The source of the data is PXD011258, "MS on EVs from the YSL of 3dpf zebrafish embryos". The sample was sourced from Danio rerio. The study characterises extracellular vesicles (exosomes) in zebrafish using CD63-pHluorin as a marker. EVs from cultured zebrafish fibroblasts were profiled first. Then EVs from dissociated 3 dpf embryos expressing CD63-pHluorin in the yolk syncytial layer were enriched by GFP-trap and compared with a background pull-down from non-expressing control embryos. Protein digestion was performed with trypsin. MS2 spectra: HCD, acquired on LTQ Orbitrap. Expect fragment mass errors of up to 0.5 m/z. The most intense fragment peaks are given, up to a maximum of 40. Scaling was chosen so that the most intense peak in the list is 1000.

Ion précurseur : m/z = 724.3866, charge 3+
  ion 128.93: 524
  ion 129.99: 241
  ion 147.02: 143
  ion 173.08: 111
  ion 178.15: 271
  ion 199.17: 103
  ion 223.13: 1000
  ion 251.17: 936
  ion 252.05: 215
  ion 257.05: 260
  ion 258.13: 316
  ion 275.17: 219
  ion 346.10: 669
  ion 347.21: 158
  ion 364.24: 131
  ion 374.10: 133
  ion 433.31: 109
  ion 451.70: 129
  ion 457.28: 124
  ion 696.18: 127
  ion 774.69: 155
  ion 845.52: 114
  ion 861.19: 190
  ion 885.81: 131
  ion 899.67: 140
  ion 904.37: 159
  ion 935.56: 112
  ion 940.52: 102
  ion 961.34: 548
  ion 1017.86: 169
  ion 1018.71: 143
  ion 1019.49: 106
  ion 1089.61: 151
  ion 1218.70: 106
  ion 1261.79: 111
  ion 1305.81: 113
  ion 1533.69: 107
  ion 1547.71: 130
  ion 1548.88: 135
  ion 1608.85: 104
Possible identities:
1) HLLSLTDKVDRFNEEVQK, probability 0.99
Modifications: none; Elemental formula: C95H155N27O31; Precursor mass error: -0.1 ppm
Peaks accounted for:
- 147.02: y(1)
- 223.13: a(2)
- 251.17: b(2)
- 258.13: y(2)-NH3
- 275.17: y(2)
- 364.24: b(3)
- 374.10: y(3) or y(6) 2+
- 433.31: b(4)-H2O
- 696.18: y(11) 2+
- 861.19: y(14) 2+
- 899.67: b(15) 2+
- 904.37: y(15) 2+
- 961.34: y(16) 2+
- 1017.86: y(17) 2+